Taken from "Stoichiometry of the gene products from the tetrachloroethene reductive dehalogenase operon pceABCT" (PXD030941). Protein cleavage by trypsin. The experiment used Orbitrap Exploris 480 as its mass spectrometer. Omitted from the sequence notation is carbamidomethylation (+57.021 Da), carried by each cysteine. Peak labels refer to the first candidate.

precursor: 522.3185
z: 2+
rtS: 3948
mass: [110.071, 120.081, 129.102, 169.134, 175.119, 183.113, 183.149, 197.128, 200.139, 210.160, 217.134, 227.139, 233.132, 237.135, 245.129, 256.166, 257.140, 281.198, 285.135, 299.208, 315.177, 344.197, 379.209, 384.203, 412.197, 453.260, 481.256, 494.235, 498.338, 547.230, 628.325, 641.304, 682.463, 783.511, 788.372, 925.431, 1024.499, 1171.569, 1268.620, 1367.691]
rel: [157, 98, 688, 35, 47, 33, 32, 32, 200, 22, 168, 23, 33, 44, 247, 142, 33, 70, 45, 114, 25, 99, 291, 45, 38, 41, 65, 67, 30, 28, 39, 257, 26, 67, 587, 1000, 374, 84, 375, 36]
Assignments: 175.119 -> y1; 197.128 -> b2-64; 233.132 -> a2; 498.338 -> y4; 682.463 -> y6; 783.511 -> y7
Putative peptide: M[+15.9949]LTALPLLR
Confidence: low
Runners-up: MLTSLPLLR [very low]
Likely interfering peptide: AKVPFVHFFDGFR, charge 3, m/z 522.95; its peaks: 200.139 -> b2; 299.208 -> b3; 379.209 -> y3; 494.235 -> y4; 641.304 -> y5; 788.372 -> y6; 925.431 -> y7; 1024.499 -> y8; 1171.569 -> y9; 1268.620 -> y10; 1367.691 -> y11